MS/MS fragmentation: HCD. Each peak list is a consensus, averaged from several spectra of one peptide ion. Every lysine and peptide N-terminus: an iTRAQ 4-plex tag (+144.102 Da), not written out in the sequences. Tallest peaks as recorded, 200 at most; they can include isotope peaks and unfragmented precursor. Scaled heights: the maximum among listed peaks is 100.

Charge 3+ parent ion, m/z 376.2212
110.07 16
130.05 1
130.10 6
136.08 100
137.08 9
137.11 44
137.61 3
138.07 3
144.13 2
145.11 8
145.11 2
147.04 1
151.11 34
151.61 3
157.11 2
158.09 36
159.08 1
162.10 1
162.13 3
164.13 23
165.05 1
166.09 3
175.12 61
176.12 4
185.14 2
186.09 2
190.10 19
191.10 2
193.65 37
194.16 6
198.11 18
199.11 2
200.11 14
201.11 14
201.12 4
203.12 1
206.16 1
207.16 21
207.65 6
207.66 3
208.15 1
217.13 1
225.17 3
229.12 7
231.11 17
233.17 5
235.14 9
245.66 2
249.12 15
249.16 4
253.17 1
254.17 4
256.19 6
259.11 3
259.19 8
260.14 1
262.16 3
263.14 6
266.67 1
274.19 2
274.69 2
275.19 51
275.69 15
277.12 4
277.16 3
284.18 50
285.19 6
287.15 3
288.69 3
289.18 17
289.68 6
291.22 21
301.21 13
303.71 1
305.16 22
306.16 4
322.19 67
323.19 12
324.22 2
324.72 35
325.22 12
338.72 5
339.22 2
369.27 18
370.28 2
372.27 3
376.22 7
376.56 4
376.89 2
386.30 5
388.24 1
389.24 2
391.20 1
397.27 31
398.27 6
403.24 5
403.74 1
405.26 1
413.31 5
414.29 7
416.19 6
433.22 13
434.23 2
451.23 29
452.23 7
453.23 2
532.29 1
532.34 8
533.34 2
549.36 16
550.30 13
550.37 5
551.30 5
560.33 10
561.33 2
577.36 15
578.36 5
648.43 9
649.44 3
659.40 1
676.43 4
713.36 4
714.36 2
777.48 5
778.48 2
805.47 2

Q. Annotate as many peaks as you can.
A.
175.12 y1
322.19 y2
451.23 y3
550.30 y4
713.36 y5
301.21 b1
151.11 b1++
414.29 b2
207.65 b2++
577.36 b3
289.18 b3++
676.43 b4
338.72 b4++
805.47 b5
403.24 b5++
157.11 y1-H2O
158.09 y1-NH3
305.16 y2-NH3
433.22 y3-H2O
532.29 y4-H2O
397.27 b2-NH3
560.33 b3-NH3
659.40 b4-NH3
386.30 a2
549.36 a3
648.43 a4
777.48 a5
376.22 prec+++
201.12 int(VE-CO)
229.12 int(VE)
235.14 int(YV-CO)
249.12 int(EF-CO)
249.16 int(IY-CO)
259.11 int(EF-H2O)
263.14 int(YV)
277.12 int(EF)
277.16 int(IY)
136.08 Imm-Y
145.11 whole tag
137.08 Imm-Y 13C
151.61 b1++ 13C
176.12 y1 13C
208.15 b2++ 13C
289.68 b3++ 13C
306.16 y2-NH3 13C
323.19 y2 13C
339.22 b4++ 13C
376.56 prec+++ 13C
376.89 prec+++ 13C2
398.27 b2-NH3 13C
403.74 b5++ 13C
434.23 y3-H2O 13C
452.23 y3 13C
453.23 y3 13C2
550.37 a3 13C
551.30 y4 13C
561.33 b3-NH3 13C
578.36 b3 13C
649.44 a4 13C
714.36 y5 13C
778.48 a5 13C

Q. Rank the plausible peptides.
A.
1. RIYVEFR (99%)